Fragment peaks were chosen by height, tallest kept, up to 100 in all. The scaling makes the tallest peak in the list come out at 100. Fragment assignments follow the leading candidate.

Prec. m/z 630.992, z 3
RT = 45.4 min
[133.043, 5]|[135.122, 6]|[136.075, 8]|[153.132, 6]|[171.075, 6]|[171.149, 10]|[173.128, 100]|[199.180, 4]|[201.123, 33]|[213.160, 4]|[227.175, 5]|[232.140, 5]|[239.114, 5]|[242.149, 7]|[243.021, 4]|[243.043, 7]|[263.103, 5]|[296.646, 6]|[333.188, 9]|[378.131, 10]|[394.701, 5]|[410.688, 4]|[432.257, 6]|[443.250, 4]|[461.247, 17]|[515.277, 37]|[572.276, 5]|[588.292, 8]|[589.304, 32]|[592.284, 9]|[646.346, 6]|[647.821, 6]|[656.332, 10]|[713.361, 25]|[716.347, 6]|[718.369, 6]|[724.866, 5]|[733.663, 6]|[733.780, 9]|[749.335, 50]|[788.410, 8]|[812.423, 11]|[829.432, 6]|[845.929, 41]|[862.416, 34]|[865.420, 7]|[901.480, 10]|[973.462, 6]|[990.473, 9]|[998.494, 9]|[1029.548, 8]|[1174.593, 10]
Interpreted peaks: 133.04: immonium C(cam); 173.13: a2; 199.18: int(LL-CO); 201.12: b2; 227.18: int(LL); 232.14: y2; 242.15: int(LQ); 333.19: y3; 394.70: b7++; 443.25: b4; 461.25: y4; 515.28: b9++; 572.28: y5-NH3; 589.30: y5; 647.82: y11-NH3++; 656.33: y11++; 716.35: y12-NH3++; 724.87: y12++; 749.34: y6; 788.41: b7; 845.93: y14++; 862.42: y7; 901.48: b8; 973.46: y8-NH3; 990.47: y8; 1029.55: b9; 1174.59: y10
Call: SLLEHHALQLC(cam)QQTGR
Probability: 99%
Mods: carbamidomethylation on C11
Calculated monoisotopic mass: 1889.9530 Da
Bonds covered: 12 of 15
Species: Homo sapiens
Neutral mass: 1889.954 Da
Residues whose order the peaks leave open: S1-L2, L3-E4, G15-R16

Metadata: Source organism: Homo sapiens. Recorded for this sample: strain: HCA2-hTert; material: primary fibroblasts; genotype: ATG7 knockout; treatment: heavy SILAC labeling (13C6 Arg, 13C6 Lys); time: 2 days of labeling; medium: SILAC MEM with 15% dialyzed FBS; setting: confluent quiescent culture. MS/MS fragmentation: HCD.